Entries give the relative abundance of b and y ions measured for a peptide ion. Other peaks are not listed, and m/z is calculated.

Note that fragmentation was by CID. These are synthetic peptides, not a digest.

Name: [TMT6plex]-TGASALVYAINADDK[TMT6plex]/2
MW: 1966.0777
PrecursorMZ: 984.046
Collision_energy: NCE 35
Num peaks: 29
331.218 5 b1
376.276 66 y1
388.239 6 b2
459.276 17 b3
491.303 48 y2
546.308 28 b4
606.330 13 y3
617.346 52 b5
619.335 2 y9++
677.367 14 y4
730.430 92 b6
790.430 1 y13++
791.410 46 y5
829.498 100 b7
904.494 34 y6
992.561 26 b8
1063.599 42 b9
1138.594 80 y8
1176.683 29 b10
1237.663 40 y9
1290.725 11 b11
1350.747 17 y10
1361.763 7 b12
1421.784 7 y11
1476.790 27 b13
1508.816 9 y12
1579.853 2 y13
1591.817 26 b14
1636.874 6 y14

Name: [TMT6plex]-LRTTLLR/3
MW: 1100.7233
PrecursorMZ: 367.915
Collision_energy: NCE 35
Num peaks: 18
175.119 50 y1
201.147 3 y3++
250.181 50 b2++
251.671 3 y4++
288.203 50 y2
300.705 10 b3++
302.195 2 y5++
343.254 22 b1
351.229 16 b4++
380.245 4 y6++
401.287 60 y3
407.771 53 b5++
464.313 100 b6++
499.355 2 b2
502.335 43 y4
603.382 27 y5
701.451 1 b4
814.535 8 b5

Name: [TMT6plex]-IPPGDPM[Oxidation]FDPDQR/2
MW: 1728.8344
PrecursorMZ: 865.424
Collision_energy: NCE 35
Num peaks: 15
303.178 40 y2
343.254 35 b1
515.257 73 y4
694.301 58 y12++
709.408 100 b5
777.353 1 y6
806.461 1 b6
1021.441 100 y8
1100.565 1 b8
1193.489 4 y10
1215.592 55 b9
1290.542 2 y11
1387.595 48 y12
1427.671 17 b11
1555.730 2 b12

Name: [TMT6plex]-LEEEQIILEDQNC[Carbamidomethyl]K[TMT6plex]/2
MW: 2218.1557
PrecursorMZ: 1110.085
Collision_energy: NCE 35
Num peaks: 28
343.254 7 b1
376.276 8 y1
472.297 14 b2
536.306 10 y2
601.339 25 b3
624.826 5 y8++
650.349 12 y3
730.382 31 b4
778.408 73 y4
858.441 85 b5
893.435 52 y5
938.962 2 y13++
971.525 100 b6
1022.477 59 y6
1084.609 85 b7
1135.562 86 y7
1197.693 45 b8
1248.646 66 y8
1326.735 41 b9
1361.730 26 y9
1441.762 78 b10
1489.788 18 y10
1569.821 6 b11
1618.831 16 y11
1683.864 9 b12
1747.873 12 y12
1843.895 3 b13
1876.916 9 y13

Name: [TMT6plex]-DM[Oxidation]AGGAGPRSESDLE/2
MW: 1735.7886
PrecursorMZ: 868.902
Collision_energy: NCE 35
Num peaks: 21
345.197 12 b1
492.233 2 b2
529.766 3 b9++
563.270 1 b3
592.246 2 y5
620.291 2 b4
637.803 7 b11++
677.313 2 b5
679.278 1 y6
681.319 2 b12++
738.833 100 b13++
748.350 4 b6
795.375 14 b14++
805.371 3 b7
932.432 2 y8
989.453 4 y9
1060.491 2 y10
1117.512 2 y11
1174.533 5 y12
1245.571 4 y13
1392.606 7 y14

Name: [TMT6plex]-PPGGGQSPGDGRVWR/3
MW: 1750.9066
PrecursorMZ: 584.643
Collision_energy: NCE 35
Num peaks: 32
175.119 7 y1
230.637 19 y3++
308.688 1 y4++
327.223 4 b1
337.198 100 y5++
361.198 9 y2
394.712 2 y6++
423.222 3 y7++
424.276 3 b2
460.267 16 y3
471.749 20 y8++
481.297 9 b3
515.265 9 y9++
538.319 18 b4
595.340 11 b5
607.805 2 y11++
616.368 2 y4
636.316 4 y12++
646.831 17 b12++
664.826 27 y13++
673.389 45 y5
696.365 14 b13++
713.353 45 y14++
723.399 23 b6
788.416 16 y6
789.405 46 b14++
810.431 25 b7
845.438 1 y7
907.484 1 b8
942.490 2 y8
964.505 1 b9
1079.532 45 b10

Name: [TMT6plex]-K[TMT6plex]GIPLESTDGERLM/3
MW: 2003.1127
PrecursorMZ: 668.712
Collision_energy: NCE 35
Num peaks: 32
263.142 2 y2
294.218 5 b1++
322.728 33 b2++
379.270 85 b3++
419.243 9 y3
427.797 4 b4++
484.339 12 b5++
548.860 29 b6++
575.774 6 y10++
587.428 12 b1
592.376 16 b7++
605.308 73 y5
624.300 7 y11++
642.900 6 b8++
644.450 12 b2
680.842 1 y12++
700.414 100 b9++
720.334 8 y6
728.924 6 b10++
757.534 29 b3
793.445 19 b11++
821.382 8 y7
854.586 2 b4
871.496 3 b12++
908.414 22 y8
928.038 2 b13++
967.670 2 b5
1037.457 13 y9
1096.713 1 b6
1150.541 4 y10
1247.594 37 y11
1417.699 1 y13

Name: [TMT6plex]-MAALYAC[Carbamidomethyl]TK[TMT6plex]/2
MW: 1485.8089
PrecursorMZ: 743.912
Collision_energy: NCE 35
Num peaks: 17
361.211 38 b1
376.276 19 y1
432.248 49 b2
477.323 21 y2
503.285 84 b3
528.292 2 y7++
616.369 88 b4
637.354 48 y3
708.391 75 y4
779.432 51 b5
850.469 33 b6
871.455 100 y5
984.539 51 y6
1010.500 12 b7
1055.576 41 y7
1111.548 7 b8
1126.613 46 y8